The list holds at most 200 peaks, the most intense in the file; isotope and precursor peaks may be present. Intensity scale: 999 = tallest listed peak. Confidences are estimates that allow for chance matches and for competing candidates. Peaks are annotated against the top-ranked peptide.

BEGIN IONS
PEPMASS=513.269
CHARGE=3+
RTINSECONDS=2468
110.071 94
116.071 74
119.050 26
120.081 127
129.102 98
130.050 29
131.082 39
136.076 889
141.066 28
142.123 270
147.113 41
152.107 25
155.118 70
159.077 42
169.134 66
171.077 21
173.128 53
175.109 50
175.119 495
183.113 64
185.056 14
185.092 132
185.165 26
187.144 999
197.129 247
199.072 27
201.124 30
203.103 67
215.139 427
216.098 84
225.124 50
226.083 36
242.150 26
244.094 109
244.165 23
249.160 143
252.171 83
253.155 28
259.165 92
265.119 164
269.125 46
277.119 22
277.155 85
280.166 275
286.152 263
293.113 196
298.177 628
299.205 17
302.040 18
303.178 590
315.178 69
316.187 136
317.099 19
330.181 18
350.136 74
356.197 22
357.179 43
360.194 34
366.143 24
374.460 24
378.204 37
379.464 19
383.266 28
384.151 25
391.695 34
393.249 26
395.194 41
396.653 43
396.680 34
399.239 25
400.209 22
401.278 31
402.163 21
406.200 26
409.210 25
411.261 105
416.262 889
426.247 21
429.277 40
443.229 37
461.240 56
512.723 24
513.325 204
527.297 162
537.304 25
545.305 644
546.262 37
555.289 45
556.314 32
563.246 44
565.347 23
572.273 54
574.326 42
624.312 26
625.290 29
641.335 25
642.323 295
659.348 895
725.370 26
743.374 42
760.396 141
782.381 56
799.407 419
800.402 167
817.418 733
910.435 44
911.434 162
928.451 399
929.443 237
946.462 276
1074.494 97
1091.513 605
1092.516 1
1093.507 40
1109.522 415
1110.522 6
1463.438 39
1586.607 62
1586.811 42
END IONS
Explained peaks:
175.119: y1
303.178: y2
416.262: y3
545.305: y4
659.348: y5
330.181: y5 2+
760.396: y6
817.418: y7
409.210: y7 2+
946.462: y8
1109.522: y9
215.139: b2
316.187: b3
286.152: y2-NH3
399.239: y3-NH3
527.297: y4-H2O
641.335: y5-H2O
642.323: y5-NH3
743.374: y6-NH3
799.407: y7-H2O
400.209: y7-H2O 2+
928.451: y8-H2O
1091.513: y9-H2O
546.262: y9-H2O 2+
197.129: b2-H2O
298.177: b3-H2O
411.261: b4-H2O
574.326: b5-H2O
187.144: a2
131.082: GT-CO internal
141.066: GT-H2O internal
159.077: GT internal
175.109: TT-CO internal
185.092: TT-H2O internal
203.103: TT internal
216.098: TN internal
226.083: NE-H2O internal
242.150: IQ internal
244.094: NE internal
249.160: IY-CO internal
265.119: YE-CO internal
277.155: IY internal
293.113: YE internal
350.136: YEG internal
357.179: NEI internal
360.194: TIY-H2O internal
378.204: TIY internal
402.163: EGTN internal
406.200: IYE internal
136.076: immonium Y
1092.516: y9-H2O isotope
1110.522: y9 isotope
ID: ITTIYEGTNEIQR
How sure: very high, 99%
Could also be: n/a
PTMs: none; Chemical formula: C66H108N18O24; Calculated monoisotopic mass: 1536.7784 Da; Intensity explained: 76%; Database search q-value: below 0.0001; Observed mass: 1536.785 Da

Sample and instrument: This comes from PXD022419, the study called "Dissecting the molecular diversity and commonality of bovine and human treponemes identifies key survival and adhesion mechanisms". For digestion, trypsin was used. The mass spectrometer was Q Exactive.